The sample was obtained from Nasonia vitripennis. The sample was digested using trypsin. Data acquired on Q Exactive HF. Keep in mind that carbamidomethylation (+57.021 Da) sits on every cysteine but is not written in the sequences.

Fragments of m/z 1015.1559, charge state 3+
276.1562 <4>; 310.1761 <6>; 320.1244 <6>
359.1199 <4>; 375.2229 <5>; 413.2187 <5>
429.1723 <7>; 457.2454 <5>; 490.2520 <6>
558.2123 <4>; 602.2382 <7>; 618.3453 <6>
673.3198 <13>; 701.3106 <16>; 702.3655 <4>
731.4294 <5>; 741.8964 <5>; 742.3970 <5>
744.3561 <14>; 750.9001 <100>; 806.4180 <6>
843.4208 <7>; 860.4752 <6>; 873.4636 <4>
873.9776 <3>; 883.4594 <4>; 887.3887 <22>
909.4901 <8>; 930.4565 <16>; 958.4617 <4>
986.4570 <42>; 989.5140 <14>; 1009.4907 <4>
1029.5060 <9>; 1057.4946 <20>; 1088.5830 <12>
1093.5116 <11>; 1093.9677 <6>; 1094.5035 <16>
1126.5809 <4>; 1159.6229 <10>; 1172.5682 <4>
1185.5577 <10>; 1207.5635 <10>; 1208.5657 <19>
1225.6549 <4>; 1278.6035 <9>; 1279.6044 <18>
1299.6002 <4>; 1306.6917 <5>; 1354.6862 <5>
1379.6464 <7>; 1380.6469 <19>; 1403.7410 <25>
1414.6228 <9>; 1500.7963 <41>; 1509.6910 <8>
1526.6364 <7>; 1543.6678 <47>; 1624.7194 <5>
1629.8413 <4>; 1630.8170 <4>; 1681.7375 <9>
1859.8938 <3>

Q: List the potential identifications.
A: KGDEGDVWVAQNDEPPFAVEEIKDVEK
Confidence: almost certain

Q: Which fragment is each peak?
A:
mz,ion
276.1562,y2
359.1199,int NDE
375.2229,y3
413.2187,int PPFA
429.1723,int AQND
490.2520,y4
602.2382,b6
618.3453,y5
673.3198,a7
701.3106,b7
731.4294,y6
741.8964,y13-H2O++
742.3970,y13-H2O++ isotope
750.9001,y13++
806.4180,y14-H2O++
860.4752,y7
887.3887,b8
958.4617,a9
986.4570,b9
989.5140,y8
1029.5060,y18++
1057.4946,b10
1088.5830,y9
1159.6229,y10
1185.5577,b11
1299.6002,b12
1306.6917,y11
1403.7410,y12
1414.6228,b13
1500.7963,y13
1526.6364,b14-NH3
1543.6678,b14
1629.8413,y14

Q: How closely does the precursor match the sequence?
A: The m/z calculates to 1015.1559, so the error is 0.0 ppm.

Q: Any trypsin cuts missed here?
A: Number missed: 2, directly after K1 and K23.

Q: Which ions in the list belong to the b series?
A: b6, b7, b8, b9, b10, b11, b12, b13 and b14.